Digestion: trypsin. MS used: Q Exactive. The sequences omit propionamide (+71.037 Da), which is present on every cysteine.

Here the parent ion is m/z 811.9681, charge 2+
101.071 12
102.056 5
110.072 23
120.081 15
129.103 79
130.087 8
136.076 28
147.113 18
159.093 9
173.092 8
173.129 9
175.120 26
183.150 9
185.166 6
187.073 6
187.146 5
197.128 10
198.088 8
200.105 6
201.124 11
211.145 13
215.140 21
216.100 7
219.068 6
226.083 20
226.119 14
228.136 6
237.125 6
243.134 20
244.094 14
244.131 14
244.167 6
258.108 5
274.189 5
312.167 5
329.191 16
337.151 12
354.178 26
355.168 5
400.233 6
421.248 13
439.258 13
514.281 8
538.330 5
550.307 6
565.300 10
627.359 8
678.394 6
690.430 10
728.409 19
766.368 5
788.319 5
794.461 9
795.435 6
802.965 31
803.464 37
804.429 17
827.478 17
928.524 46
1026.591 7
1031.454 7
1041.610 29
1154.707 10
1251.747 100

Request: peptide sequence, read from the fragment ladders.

At charge 2+, a precursor m/z of 811.9681 gives a neutral mass of 1621.922 Da.

y series, read from the C-terminus, starting from water plus a proton (19.018):
y1 175.120: +156.102 = R
y3 329.191: +154.071 = perhaps G + P (order unknown)
y4 400.233: +71.042 = A
y5 514.281: +114.048 = N
y6 627.359: +113.078 = L/I
y7 728.409: +101.050 = T
y8 827.478: +99.069 = V
y9 928.524: +101.046 = T
y10 1041.610: +113.086 = L/I
y11 1154.707: +113.097 = L/I
y12 1251.747: +97.040 = P
Subtract the last y ion from the whole peptide (MH+): 371.18 = a gap, not read here

Combined: <gap 371.18>PLLTVTLNA<gap 154.071>R. These steps give only the mass of each gap. Leu and Ile weigh the same, so both are written L.

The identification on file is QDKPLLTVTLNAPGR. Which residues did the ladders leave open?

Gap 371.18 -> QDK (371.180)
Gap 154.071 -> PG (154.074)
Calculated mass 1621.915 Da; observed 1621.922 Da.

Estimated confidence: confident, 99%
Peak assignments: y12 (1251.747); y9 (928.524); precursor-NH3 2+ (803.464); precursor-H2O 2+ (802.965); y10 (1041.610); b3-H2O (354.178); y1 (175.120); internal LT (215.140); b2-H2O (226.083); y7 (728.409); y8 (827.478); y3 (329.191); b2 (244.094); internal APG (226.119); internal DK (244.131); b8-H2O 2+ (439.258); internal PL (211.145); a1 (101.071); internal TV (201.124); y13 2+ (690.430); b5-NH3 (565.300); y11 (1154.707); internal LT-H2O (197.128); internal PL-CO (183.150); internal TV-CO (173.129); y5 (514.281); y6 (627.359); a2 (216.100); b6-NH3 (678.394); internal LN (228.136); y4 (400.233); b3-NH3 (355.168); y3-NH3 (312.167); internal LT-CO (187.146)